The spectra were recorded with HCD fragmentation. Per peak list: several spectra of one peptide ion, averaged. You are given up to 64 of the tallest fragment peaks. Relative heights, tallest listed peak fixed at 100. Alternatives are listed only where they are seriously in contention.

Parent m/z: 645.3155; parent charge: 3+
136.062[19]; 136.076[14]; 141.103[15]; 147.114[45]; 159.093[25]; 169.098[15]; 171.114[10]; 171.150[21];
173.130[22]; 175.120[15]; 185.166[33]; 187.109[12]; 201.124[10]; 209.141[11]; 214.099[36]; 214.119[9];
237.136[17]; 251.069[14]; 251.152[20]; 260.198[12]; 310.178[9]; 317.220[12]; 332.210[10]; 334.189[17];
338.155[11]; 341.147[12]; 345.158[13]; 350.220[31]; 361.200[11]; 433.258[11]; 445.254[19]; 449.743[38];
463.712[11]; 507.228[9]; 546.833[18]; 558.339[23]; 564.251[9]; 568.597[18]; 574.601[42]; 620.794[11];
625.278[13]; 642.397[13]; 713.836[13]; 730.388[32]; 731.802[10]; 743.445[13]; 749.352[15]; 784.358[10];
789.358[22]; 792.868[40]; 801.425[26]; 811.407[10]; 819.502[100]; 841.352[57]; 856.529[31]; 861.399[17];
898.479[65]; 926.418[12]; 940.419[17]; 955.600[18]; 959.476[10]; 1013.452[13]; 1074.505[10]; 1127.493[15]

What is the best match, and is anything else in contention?
VLHSAWLNSHY[Phospho]QTGLK [99%]

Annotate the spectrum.
136.076 -> imm(Y), 147.114 -> y1, 159.093 -> imm(W), 185.166 -> a2, 201.124 -> y4-NH3 2+, 260.198 -> y2, 317.220 -> y3, 332.210 -> b3-H2O, 345.158 -> internal-SAW, 350.220 -> b3, 463.712 -> y7 2+, 507.228 -> y8 2+, 564.251 -> y9 2+, 574.601 -> y14 3+, 620.794 -> y10 2+, 713.836 -> y11 2+, 749.352 -> y12 2+, 784.358 -> y13-NH3 2+, 789.358 -> y6, 792.868 -> y13 2+, 861.399 -> y14 2+, 926.418 -> y7, 1013.452 -> y8, 1127.493 -> y9